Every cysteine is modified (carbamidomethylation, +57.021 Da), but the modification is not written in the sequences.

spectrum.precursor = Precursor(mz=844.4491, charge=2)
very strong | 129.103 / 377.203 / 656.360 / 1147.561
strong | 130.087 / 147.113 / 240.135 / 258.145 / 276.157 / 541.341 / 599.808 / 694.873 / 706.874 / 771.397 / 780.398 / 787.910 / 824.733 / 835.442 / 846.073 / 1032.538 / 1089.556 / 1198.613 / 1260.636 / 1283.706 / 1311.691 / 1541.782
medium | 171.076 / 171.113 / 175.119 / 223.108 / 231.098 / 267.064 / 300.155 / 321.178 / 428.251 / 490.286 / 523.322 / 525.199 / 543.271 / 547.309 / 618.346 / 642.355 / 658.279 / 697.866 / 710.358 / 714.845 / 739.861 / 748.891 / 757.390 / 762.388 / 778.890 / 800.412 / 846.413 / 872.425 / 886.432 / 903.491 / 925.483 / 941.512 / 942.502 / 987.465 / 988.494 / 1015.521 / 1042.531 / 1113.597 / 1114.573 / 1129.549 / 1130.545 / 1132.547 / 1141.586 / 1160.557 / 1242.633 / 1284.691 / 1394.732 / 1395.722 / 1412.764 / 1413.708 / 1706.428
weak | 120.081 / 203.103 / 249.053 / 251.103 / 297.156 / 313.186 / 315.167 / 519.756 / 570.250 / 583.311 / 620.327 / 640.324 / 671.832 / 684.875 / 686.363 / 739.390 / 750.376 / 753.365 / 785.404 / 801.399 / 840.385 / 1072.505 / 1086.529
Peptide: IGEKLDEREAGITEK - 0.99
Mods: none
Formula: C71H122N20O27
Theoretical neutral mass: 1686.8788 Da
Cleavages seen: 14 of 14
Protein: Triosephosphate isomerase (TPI1, P60174)
Species: Homo sapiens
Measured neutral mass: 1686.884 Da
Marked peaks: 129.10 is y1-H2O, 130.09 is y1-NH3, 147.11 is y1, 171.11 is b2, 203.10 is internal TE-CO, 231.10 is internal TE, 258.15 is y2-H2O, 276.16 is y2, 297.16 is internal GEK-H2O, 300.16 is b3, 315.17 is internal GEK, 377.20 is y3, 428.25 is b4, 490.29 is y4, 523.32 is b5-H2O, 541.34 is b5, 547.31 is y5, 599.81 is b11 2+, 618.35 is y6, 656.36 is b6, 686.36 is y12-NH3 2+, 694.87 is y12 2+, 697.87 is b13-H2O 2+, 706.87 is b13 2+, 762.39 is b14-H2O 2+, 771.40 is b14 2+, 785.40 is b7, 787.91 is y14 2+, 835.44 is parent-H2O 2+, 903.49 is y8, 941.51 is b8, 1032.54 is y9, 1113.60 is a10, 1129.55 is y10-H2O, 1130.55 is y10-NH3, 1141.59 is b10, 1147.56 is y10, 1198.61 is b11, 1242.63 is y11-H2O, 1260.64 is y11, 1311.69 is b12, 1394.73 is b13-H2O, 1395.72 is b13-NH3, 1541.78 is b14

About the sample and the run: The sample is from Homo sapiens. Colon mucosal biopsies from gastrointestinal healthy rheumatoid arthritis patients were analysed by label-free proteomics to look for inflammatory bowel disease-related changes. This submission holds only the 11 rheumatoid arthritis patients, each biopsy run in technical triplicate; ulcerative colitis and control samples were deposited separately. Conditions of this sample: material: colon mucosa biopsy; clinical group: rheumatoid arthritis, gastrointestinal healthy; method: label-free LC-MS/MS, Q Exactive Plus, positive DDA. Method used for fragmentation: HCD.